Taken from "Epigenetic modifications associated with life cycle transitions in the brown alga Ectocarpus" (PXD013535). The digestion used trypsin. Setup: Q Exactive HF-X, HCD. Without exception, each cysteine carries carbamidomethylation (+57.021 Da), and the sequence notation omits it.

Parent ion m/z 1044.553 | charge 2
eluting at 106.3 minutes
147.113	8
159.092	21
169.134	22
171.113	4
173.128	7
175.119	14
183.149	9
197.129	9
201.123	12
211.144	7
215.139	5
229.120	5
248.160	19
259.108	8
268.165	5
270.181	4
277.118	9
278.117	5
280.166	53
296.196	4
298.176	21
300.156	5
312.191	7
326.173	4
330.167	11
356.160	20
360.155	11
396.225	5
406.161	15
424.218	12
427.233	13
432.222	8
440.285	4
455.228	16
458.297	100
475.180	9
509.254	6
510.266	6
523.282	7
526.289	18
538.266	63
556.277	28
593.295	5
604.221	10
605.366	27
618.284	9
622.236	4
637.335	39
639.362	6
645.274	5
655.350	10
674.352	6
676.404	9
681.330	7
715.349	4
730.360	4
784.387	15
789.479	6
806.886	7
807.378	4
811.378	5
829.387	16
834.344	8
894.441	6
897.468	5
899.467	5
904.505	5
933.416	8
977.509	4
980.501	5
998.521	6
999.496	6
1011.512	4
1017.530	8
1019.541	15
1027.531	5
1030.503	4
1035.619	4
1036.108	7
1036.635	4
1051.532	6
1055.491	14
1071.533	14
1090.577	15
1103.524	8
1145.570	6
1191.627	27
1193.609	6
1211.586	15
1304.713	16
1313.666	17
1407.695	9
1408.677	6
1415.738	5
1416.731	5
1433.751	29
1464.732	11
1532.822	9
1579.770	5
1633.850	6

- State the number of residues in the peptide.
  Length: 19 residues.

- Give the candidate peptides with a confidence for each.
  (pyro)-QFPVTVELTADDLAFPLTK (99%)

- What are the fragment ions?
  y1	147.11
int. PV-CO	169.13
int. VT-CO	173.13
int. PL-CO	183.15
int. PV	197.13
int. VT	201.12
int. PL	211.14
int. LT	215.14
int. VE	229.12
y2	248.16
b2	259.11
int. PVT-H2O	280.17
int. PVT	298.18
int. DLA	300.16
int. PLT	312.19
int. TVE	330.17
b3	356.16
a4	427.23
y4-H2O	440.29
b4	455.23
y4	458.30
int. PVTVE	526.29
b5-H2O	538.27
b5	556.28
y5	605.37
b6-H2O	637.34
b6	655.35
y6	676.40
b7	784.39
y7	789.48
b8	897.47
b9-H2O	980.50
b9	998.52
y9	1019.54
y10	1090.58
y11	1191.63
y12	1304.71
y13-H2O	1415.74
y13-NH3	1416.73
y13	1433.75
y14	1532.82